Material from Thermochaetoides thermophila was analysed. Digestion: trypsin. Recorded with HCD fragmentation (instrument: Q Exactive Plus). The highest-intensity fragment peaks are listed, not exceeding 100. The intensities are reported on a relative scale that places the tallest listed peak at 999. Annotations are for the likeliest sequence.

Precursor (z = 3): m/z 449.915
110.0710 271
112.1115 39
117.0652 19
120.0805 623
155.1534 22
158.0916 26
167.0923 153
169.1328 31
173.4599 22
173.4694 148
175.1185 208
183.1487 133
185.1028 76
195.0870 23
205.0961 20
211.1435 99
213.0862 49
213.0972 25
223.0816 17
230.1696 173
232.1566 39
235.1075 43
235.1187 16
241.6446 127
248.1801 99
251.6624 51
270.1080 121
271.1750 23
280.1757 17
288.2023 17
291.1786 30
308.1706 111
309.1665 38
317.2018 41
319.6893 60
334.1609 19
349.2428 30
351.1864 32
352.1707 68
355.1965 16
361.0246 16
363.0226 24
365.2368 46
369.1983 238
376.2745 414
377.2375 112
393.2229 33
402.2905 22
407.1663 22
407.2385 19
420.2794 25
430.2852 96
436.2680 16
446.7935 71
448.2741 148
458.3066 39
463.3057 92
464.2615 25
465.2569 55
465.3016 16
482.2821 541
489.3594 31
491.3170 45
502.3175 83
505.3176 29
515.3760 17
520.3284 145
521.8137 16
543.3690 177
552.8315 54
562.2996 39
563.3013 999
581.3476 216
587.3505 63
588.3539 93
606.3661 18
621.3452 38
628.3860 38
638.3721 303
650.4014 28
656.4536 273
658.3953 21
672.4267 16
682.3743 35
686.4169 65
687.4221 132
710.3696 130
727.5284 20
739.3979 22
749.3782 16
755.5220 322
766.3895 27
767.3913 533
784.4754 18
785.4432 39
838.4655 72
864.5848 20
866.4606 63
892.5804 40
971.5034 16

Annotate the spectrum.
imm H = 110.07, imm F = 120.08, y1-NH3+ = 158.09, y1+ = 175.12, y2++ = 185.10, int. FG = 205.10, whole tag = 230.17, y3++ = 241.64, int. LH[Carbamidomethyl]-CO = 280.18, y4++ = 291.18, int. LH[Carbamidomethyl] = 308.17, y5++ = 319.69, a1+ = 349.24, y2-H2O+ = 351.19, y2-NH3+ = 352.17, y2+ = 369.20, b1+ = 377.24, y6++ = 393.22, int. VLH[Carbamidomethyl] = 407.24, a2+ = 420.28, b2+ = 448.27, int. GVLH[Carbamidomethyl] = 464.26, y3-NH3+ = 465.26, y3+ = 482.28, b3+ = 563.30, y4+ = 581.35, y5-NH3+ = 621.35, y5+ = 638.37, a4+ = 682.37, b4+ = 710.37, a5+ = 739.40, b5-H2O+ = 749.38, b5+ = 767.39, y6+ = 785.44, a6+ = 838.47, b6+ = 866.46, y8+ = 971.50

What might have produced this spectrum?
[TMT6plex]-FADFGVLH[Carbamidomethyl]R
Estimated confidence: good, 90%

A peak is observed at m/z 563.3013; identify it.
m/z 563.3013 = b3+; the first 3 residues (FAD), charge 1+.

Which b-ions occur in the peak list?
b1, b2, b3, b4, b5 and b6.

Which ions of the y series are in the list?
y1, y2, y3, y4, y5, y6 and y8.

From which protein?
threonine--tRNA ligase (CTHT_0048800, G0SB41, Chaetomium thermophilum), residues 426 to 434.